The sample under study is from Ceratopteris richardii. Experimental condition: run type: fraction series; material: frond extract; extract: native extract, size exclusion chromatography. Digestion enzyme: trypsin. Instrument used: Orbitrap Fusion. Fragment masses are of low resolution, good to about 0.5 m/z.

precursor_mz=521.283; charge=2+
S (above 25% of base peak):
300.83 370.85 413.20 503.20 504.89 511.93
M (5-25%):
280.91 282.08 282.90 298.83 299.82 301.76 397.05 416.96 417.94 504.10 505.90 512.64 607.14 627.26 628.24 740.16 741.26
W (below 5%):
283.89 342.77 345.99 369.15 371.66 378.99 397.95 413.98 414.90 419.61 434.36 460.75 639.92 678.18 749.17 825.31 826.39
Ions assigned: 345.99 y3; 416.96 y4; 627.26 y6; 825.31 y8; 413.20 y8²⁺; 397.05 b4-H2O; 607.14 b6-H2O; 678.18 b7-H2O; 749.17 b8-H2O; 397.95 b4-H2O+i; 628.24 y6+i; 826.39 y8+i
Top candidate: ESPTPIAAQK
Probability: 0.95
Not ruled out: n/a
Monoisotopic mass: 1040.5502 Da
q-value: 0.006
Observed mass: 1040.551 Da